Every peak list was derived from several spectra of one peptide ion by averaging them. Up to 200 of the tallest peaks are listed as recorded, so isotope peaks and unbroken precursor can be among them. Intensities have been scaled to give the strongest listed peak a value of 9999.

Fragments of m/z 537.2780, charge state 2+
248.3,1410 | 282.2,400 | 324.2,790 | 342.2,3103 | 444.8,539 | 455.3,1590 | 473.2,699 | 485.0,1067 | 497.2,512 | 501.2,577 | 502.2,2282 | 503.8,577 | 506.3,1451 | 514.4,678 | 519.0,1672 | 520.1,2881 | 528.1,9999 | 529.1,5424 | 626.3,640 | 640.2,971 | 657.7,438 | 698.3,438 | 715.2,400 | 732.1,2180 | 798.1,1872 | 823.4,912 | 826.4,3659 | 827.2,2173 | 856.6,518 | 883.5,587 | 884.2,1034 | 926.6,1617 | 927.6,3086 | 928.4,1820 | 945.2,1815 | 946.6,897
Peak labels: y2 +TK = 248.3; y8^2+ = 444.8; y9^2+ +N = 502.2; b3 +ANR = 342.2; b7 = 640.2; b8 +W = 826.4; b9 +T = 927.6; y4-H2O = 473.2; y7-NH3 = 715.2; b3-H2O = 324.2; precursor-H2O^2+ = 528.1; b9 isotope = 928.4
What it could be:
1) ANRPGSGWTK | high, 99%
Intensity explained: 47%
Protein match: Phosphatidylglycerol--prolipoprotein diacylglyceryl transferase (lgt, P60955)
Organism: Escherichia coli
Residues the ladder does not order: P4-G7

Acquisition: Biological source: Escherichia coli. Fragmentation was carried out by CID. Fragment masses are of low resolution, good to about 0.5 m/z.